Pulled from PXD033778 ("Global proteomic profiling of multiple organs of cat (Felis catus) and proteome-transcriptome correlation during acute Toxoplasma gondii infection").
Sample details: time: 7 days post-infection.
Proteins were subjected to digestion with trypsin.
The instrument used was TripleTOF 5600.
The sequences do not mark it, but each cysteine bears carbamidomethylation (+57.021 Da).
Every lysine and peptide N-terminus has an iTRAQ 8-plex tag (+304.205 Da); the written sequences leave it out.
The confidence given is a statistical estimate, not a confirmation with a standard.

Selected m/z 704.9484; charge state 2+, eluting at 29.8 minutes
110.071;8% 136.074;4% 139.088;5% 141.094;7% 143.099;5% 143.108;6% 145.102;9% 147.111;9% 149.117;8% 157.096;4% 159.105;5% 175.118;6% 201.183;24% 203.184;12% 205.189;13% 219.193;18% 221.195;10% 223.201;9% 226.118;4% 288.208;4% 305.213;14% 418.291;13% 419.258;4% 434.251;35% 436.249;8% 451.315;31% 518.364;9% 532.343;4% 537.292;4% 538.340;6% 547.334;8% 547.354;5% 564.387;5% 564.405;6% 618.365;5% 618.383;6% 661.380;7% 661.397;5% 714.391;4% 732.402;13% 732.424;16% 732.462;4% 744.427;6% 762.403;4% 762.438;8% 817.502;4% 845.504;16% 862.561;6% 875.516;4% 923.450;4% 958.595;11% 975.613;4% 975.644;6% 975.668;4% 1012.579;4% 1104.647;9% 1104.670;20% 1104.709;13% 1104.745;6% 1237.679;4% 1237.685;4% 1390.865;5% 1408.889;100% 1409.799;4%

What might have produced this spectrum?
#1 ELANILK: 0.90

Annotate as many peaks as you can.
[(451.315, "y1"), (564.405, "y2"), (862.561, "y5"), (975.644, "y6"), (434.251, "b1"), (547.334, "b2"), (618.383, "b3"), (732.424, "b4"), (845.504, "b5"), (958.595, "b6"), (817.502, "a5"), (1408.889, "precursor"), (305.213, "tag ion")]

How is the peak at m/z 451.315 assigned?
The peak at m/z 451.315 is assigned to y1, which represents the last residue (K), charge 1+.

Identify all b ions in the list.
b1, b2, b3, b4, b5 and b6.

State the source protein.
Transforming growth factor-beta-induced protein ig-h3 (TGFBI, A0ABI7XWC1), residues 564 to 570 (other genes whose proteins hold it: 3).